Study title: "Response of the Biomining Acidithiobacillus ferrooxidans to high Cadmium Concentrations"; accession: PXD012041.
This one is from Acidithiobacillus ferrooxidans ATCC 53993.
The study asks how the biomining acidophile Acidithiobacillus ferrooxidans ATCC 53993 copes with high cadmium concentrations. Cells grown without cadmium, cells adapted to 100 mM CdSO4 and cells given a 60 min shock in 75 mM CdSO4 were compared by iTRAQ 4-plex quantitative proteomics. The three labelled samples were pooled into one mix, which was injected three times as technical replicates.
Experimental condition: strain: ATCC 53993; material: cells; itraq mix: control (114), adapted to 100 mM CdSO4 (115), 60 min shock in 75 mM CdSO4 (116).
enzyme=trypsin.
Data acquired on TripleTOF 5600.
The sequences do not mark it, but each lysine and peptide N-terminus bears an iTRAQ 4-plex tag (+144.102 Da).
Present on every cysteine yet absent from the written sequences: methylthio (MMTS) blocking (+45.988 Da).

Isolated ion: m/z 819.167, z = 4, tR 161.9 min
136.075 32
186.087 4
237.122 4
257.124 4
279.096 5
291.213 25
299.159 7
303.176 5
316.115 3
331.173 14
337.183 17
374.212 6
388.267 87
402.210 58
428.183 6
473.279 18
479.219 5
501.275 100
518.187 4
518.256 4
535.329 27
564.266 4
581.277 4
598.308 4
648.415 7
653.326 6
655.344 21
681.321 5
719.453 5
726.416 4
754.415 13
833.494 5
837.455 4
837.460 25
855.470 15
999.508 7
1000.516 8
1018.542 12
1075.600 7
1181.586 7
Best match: GEAVPGVTYYIQGAYDEAGLGNANALFPK (prob. 99%)
Modifications: only the fixed ones; Molecular formula: C144[13C]6H225N35[15N]2O45; Monoisotopic mass: 3272.6597 Da; Share of listed intensity explained: 87%; Bonds covered: 15 of 28; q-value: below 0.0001; Precursor neutral mass: 3272.639 Da
Peak annotations:
136.075	immonium Y
186.087	internal QG
257.124	internal QGA
279.096	internal YD
291.213	y1
303.176	a2
316.115	internal DEA
331.173	b2
374.212	a3
388.267	y2
402.210	b3
473.279	a4
501.275	b4
518.256	internal PGVTY
535.329	y3
648.415	y4
655.344	b6
681.321	internal PGVTYY
719.453	y5
754.415	b7
833.494	y6
837.460	b8-H2O
855.470	b8
1000.516	b9-H2O
1018.542	b9
1075.600	y9
1181.586	b10